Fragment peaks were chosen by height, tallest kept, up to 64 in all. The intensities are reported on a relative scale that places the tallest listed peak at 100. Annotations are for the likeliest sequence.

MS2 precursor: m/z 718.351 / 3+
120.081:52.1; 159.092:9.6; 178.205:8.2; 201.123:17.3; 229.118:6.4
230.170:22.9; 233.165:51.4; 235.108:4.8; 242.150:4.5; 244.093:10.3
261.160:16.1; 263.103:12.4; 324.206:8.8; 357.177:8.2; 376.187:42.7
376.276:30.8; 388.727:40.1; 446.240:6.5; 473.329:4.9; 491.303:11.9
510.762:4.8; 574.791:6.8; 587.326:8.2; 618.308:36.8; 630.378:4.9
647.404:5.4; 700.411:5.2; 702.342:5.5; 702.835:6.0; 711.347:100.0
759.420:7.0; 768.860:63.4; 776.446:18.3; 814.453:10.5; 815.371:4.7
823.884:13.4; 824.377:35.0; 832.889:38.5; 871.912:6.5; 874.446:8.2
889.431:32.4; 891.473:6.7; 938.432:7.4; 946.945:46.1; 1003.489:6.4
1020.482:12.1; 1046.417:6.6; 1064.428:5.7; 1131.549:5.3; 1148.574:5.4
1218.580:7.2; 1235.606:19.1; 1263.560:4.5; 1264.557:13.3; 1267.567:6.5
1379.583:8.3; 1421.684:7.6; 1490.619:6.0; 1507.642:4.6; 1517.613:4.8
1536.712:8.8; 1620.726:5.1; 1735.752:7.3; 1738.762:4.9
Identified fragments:
m/z 120.081: immonium F
m/z 159.092: immonium W
m/z 201.123: internal DL-CO
m/z 229.118: internal DL
m/z 230.170: cleaved tag
m/z 233.165: a2
m/z 235.108: internal FD-CO
m/z 242.150: internal LQ
m/z 244.093: internal QD
m/z 261.160: b2
m/z 263.103: internal FD
m/z 324.206: y3^2
m/z 357.177: internal DLQ
m/z 376.187: b3
m/z 376.276: y1
m/z 388.727: y4^2
m/z 446.240: y5^2
m/z 491.303: y2
m/z 510.762: y6^2
m/z 574.791: y7^2
m/z 618.308: y8^2
m/z 630.378: y3-NH3
m/z 647.404: y3
m/z 702.342: y9-H2O^2
m/z 702.835: y9-NH3^2
m/z 711.347: y9^2
m/z 759.420: y4-NH3
m/z 768.860: y10^2
m/z 776.446: y4
m/z 823.884: y11-H2O^2
m/z 824.377: y11-NH3^2
m/z 832.889: y11^2
m/z 874.446: y5-NH3
m/z 889.431: y12^2
m/z 891.473: y5
m/z 938.432: y13-NH3^2
m/z 946.945: y13^2
m/z 1003.489: y6-NH3
m/z 1020.482: y14^2
m/z 1131.549: y7-NH3
m/z 1148.574: y7
m/z 1218.580: y8-NH3
m/z 1235.606: y8
m/z 1421.684: y9
m/z 1536.712: y10
Putative peptide: IFDLQDWSQEDERDK(+229.16)
Est. probability: 0.99
Could also be: -
PTMs: a TMT 6/10/11-plex tag on K15; Elemental formula: C91[13C]4H142N23[15N]O33; Share of listed intensity explained: 87%; Cleavages seen: 14 of 14; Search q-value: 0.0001; From protein: Succinate--CoA ligase [ADP-forming] subunit beta, mitochondrial (Sucla2, Q9Z2I9); Residues: 288-302; Residues the ladder does not order: none

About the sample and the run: The sample originates from Mus musculus. Conditions of this sample: run type: fraction series; material: liver; genotype: Hlcs floxed; time: 24 h fasted; tmt mix: eGFP-injected control and iCre-injected Hlcs liver knockout; fraction: 18. Proteins were cut into peptides with trypsin. Spectra were acquired by HCD fragmentation; the instrument was Orbitrap Fusion Lumos.